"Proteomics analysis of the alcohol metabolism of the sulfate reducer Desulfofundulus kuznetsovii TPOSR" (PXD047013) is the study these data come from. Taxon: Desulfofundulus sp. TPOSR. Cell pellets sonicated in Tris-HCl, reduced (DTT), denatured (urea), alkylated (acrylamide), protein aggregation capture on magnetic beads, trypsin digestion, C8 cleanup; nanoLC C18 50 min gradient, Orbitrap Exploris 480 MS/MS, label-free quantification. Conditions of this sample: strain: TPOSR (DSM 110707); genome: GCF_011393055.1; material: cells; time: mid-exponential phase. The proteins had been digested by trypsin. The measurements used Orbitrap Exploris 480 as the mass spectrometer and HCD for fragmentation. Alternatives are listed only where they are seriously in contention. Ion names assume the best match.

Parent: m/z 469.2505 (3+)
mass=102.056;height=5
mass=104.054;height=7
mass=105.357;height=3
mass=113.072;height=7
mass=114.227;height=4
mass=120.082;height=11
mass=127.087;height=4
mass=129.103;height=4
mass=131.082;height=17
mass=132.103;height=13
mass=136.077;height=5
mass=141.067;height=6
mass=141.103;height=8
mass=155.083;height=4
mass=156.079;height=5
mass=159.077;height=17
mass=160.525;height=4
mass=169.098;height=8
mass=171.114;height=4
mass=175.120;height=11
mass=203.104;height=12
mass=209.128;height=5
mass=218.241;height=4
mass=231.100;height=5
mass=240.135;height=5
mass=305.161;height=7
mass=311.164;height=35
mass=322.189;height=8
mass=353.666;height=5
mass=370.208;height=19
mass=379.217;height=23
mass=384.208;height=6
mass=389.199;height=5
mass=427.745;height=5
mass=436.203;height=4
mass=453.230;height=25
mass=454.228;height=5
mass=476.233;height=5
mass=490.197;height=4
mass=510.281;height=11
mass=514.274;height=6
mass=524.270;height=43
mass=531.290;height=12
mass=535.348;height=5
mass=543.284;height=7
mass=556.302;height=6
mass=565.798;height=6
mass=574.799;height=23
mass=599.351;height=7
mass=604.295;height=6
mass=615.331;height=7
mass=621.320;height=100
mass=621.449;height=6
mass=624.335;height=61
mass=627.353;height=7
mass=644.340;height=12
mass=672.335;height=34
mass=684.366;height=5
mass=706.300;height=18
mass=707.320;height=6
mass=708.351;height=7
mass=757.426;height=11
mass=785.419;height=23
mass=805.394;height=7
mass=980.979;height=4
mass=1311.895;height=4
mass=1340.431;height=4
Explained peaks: 175.120 -> y1; 322.189 -> y2; 453.230 -> y3; 524.270 -> y4; 621.320 -> y5; 311.164 -> y5++; 510.281 -> y8++; 574.799 -> y9++; 624.335 -> y10++; 159.077 -> b2; 543.284 -> b5; 672.335 -> b6; 785.419 -> b7; 305.161 -> y2-NH3; 436.203 -> y3-NH3; 604.295 -> y5-NH3; 565.798 -> y9-H2O++; 615.331 -> y10-H2O++; 141.067 -> b2-H2O; 240.135 -> b3-H2O; 384.208 -> b7-H2O++; 131.082 -> a2; 644.340 -> a6; 757.426 -> a7; 141.103 -> int. PA-CO; 169.098 -> int. PA; 102.056 -> imm. E; 104.054 -> imm. M; 120.082 -> imm. F
Best hit: GTVERELPAMFR - almost certain, 99%
Monoisotopic mass: 1404.7184 Da
Error: +8.0 ppm
Observed mass: 1404.730 Da